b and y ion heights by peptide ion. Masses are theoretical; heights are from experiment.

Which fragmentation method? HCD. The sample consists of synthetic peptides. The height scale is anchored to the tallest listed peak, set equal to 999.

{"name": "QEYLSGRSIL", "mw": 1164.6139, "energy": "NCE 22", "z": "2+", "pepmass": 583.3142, "Mz": [132.102, 258.108, 373.232, 421.172, 454.764, 517.767, 534.256, 545.341, 632.373, 745.457, 908.520], "h": [115, 307, 38, 115, 77, 307, 77, 384, 999, 346, 615], "ion": ["y1", "b2", "y7^2+", "b3", "y8^2+", "b9^2+", "b4", "y5", "y6", "y7", "y8"]}

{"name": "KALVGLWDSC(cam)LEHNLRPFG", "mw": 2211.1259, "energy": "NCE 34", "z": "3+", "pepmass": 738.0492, "Mz": [200.139, 223.108, 313.223, 320.160, 412.292, 420.727, 469.313, 476.262, 485.249, 485.771, 541.791, 582.397, 589.346, 621.806, 665.322, 703.389, 722.836, 755.380, 768.477, 812.401, 815.875, 840.448, 872.417, 883.504, 900.928, 950.462, 969.490, 1007.004, 1042.523, 1082.574, 1130.566, 1242.605, 1329.637, 1444.664], "h": [261, 61, 415, 477, 369, 323, 77, 430, 61, 31, 46, 215, 384, 92, 492, 861, 277, 31, 61, 31, 523, 999, 169, 108, 692, 338, 630, 123, 92, 323, 61, 154, 277, 169], "ion": ["b2", "y2", "b3", "y3", "b4", "y7^2+", "b5", "y4", "y8^2+", "b9^2+", "y9^2+", "b6", "y5", "y10^2+", "y11^2+", "y6", "y12^2+", "b13^2+", "b7", "b14^2+", "y13^2+", "y7", "y14^2+", "b8", "y15^2+", "y16^2+", "y8", "y17^2+", "y18^2+", "y9", "b10", "y10", "y11", "y12"]}

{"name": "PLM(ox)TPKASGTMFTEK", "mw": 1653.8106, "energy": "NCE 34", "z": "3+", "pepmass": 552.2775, "Mz": [147.113, 211.144, 276.155, 358.180, 377.203, 378.210, 378.683, 407.194, 450.710, 459.227, 486.229, 500.760, 524.271, 550.276, 556.280, 598.803, 639.815, 649.326, 655.312, 684.375, 722.844, 755.412, 756.360, 779.386, 813.381, 842.444, 900.413, 971.450, 1000.513, 1099.545, 1131.554, 1196.598], "h": [999, 371, 171, 185, 271, 86, 171, 599, 599, 200, 71, 86, 400, 114, 457, 328, 71, 128, 300, 71, 185, 856, 671, 243, 928, 128, 300, 328, 86, 71, 71, 143], "ion": ["y1", "b2", "y2", "b3", "y3", "b7^2+", "y6^2+", "y7^2+", "y8^2+", "b4", "y9^2+", "b10^2+", "y4", "y10^2+", "b5", "y11^2+", "b12^2+", "y12^2+", "y5", "b6", "y13^2+", "b7", "y6", "y14^2+", "y7", "b8", "y8", "y9", "b10", "y10", "b11", "y11"]}

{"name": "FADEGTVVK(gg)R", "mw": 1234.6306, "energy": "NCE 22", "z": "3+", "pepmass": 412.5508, "Mz": [175.119, 219.113, 258.666, 308.200, 334.140, 358.724, 417.257, 451.756, 463.182, 509.270, 516.325, 520.204, 544.788, 615.394, 621.251, 716.441, 720.320, 773.463, 902.505], "h": [120, 200, 230, 120, 50, 20, 500, 50, 50, 220, 999, 60, 230, 320, 190, 70, 70, 190, 20], "ion": ["y1", "b2", "y3^2+", "y4^2+", "b3", "y5^2+", "y2", "y7^2+", "b4", "y8^2+", "y3", "b5", "y9^2+", "y4", "b6", "y5", "b7", "y6", "y7"]}

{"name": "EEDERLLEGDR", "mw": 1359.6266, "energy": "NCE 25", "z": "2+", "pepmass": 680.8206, "Mz": [175.119, 259.092, 347.167, 429.743, 476.210, 494.265, 551.778, 589.294, 616.299, 659.263, 702.378, 885.431, 1014.474, 1186.522], "h": [320, 10, 200, 130, 40, 999, 210, 40, 220, 20, 50, 20, 110, 190], "ion": ["y1", "b2", "y3", "y7^2+", "y4", "y8^2+", "y9^2+", "y5", "y10^2+", "b5", "y6", "b7", "b8", "b10"]}

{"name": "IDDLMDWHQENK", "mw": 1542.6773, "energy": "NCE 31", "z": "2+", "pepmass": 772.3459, "Mz": [147.113, 229.118, 261.156, 344.145, 390.198, 457.229, 518.257, 544.235, 600.777, 655.316, 658.290, 715.804, 841.395, 956.422, 1087.463, 1200.547, 1315.574], "h": [130, 230, 190, 999, 40, 70, 140, 60, 130, 300, 160, 140, 340, 539, 340, 50, 60], "ion": ["y1", "b2", "y2", "b3", "y3", "b4", "y4", "y8^2+", "y9^2+", "y5", "y10^2+", "y11^2+", "y6", "y7", "y8", "y9", "y10"]}

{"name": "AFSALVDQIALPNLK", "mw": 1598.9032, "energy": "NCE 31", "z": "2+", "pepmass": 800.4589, "Mz": [147.113, 219.113, 260.197, 306.145, 374.240, 377.182, 471.293, 490.266, 584.377, 589.334, 655.414, 704.361, 768.498, 832.420, 896.556, 945.504, 1011.583, 1016.541, 1110.652, 1223.736, 1294.773, 1381.805], "h": [30, 120, 50, 110, 30, 100, 999, 90, 200, 40, 230, 10, 110, 30, 80, 20, 330, 30, 280, 100, 30, 60], "ion": ["y1", "b2", "y2", "b3", "y3", "b4", "y4", "b5", "y5", "b6", "y6", "b7", "y7", "b8", "y8", "b9", "y9", "b10", "y10", "y11", "y12", "y13"]}

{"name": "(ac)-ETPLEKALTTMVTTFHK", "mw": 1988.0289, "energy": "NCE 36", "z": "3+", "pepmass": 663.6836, "Mz": [147.113, 273.108, 284.172, 317.171, 366.706, 370.161, 431.240, 432.226, 482.750, 483.245, 532.288, 612.288, 633.336, 689.382, 732.404, 740.383, 753.903, 810.445, 811.420, 858.971, 863.444, 909.495, 924.504, 964.492, 1065.540, 1178.624, 1249.661, 1377.756], "h": [150, 240, 549, 50, 80, 50, 300, 120, 60, 80, 320, 50, 999, 90, 759, 20, 60, 80, 240, 260, 380, 50, 110, 280, 260, 120, 120, 40], "ion": ["y1", "b2", "y2", "y5^2+", "y6^2+", "b3", "y3", "y7^2+", "y8^2+", "b4", "y4", "b5", "y5", "y12^2+", "y6", "b6", "y13^2+", "y14^2+", "b7", "y15^2+", "y7", "y16^2+", "b8", "y8", "y9", "y10", "y11", "y12"]}

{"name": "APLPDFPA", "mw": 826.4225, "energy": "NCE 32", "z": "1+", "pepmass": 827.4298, "Mz": [169.097, 187.108, 282.181, 334.176, 379.234, 494.261, 546.256, 641.329, 659.340], "h": [330, 999, 290, 509, 40, 250, 899, 380, 60], "ion": ["b2", "y2", "b3", "y3", "b4", "b5", "y5", "b6", "y6"]}

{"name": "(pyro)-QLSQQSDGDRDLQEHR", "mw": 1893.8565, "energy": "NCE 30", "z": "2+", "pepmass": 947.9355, "Mz": [175.119, 312.178, 440.214, 441.220, 563.273, 568.273, 569.279, 620.787, 655.305, 664.303, 682.363, 728.332, 792.362, 797.390, 835.878, 860.880, 953.491, 1098.481, 1125.540, 1213.508, 1326.592, 1454.651, 1455.657, 1583.693, 1720.752], "h": [300, 400, 20, 30, 999, 30, 30, 30, 20, 30, 240, 20, 10, 40, 20, 30, 40, 20, 20, 140, 10, 20, 10, 150, 80], "ion": ["y1", "y2", "b4", "y3", "y9^2+", "b5", "y4", "y10^2+", "b6", "y11^2+", "y5", "y12^2+", "y13^2+", "y6", "y14^2+", "b15^2+", "y7", "b10", "y9", "b11", "b12", "b13", "y12", "b14", "b15"]}

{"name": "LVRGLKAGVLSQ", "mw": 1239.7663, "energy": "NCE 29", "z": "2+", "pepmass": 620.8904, "Mz": [147.076, 213.160, 234.108, 347.193, 369.261, 369.753, 398.264, 446.261, 447.798, 503.282, 504.340, 514.814, 539.366, 547.856, 564.348, 574.320, 667.461, 702.414, 738.498, 795.520, 872.520, 894.588, 1007.672, 1028.621, 1094.704], "h": [649, 80, 999, 310, 130, 20, 80, 20, 280, 40, 719, 40, 370, 619, 30, 50, 420, 60, 200, 160, 70, 579, 509, 40, 150], "ion": ["y1", "b2", "y2", "y3", "b3", "b7^2+", "b8^2+", "y4", "b9^2+", "y5", "b10^2+", "y10^2+", "b5", "b11^2+", "y11^2+", "y6", "b6", "y7", "b7", "b8", "y9", "b9", "b10", "y10", "b11"]}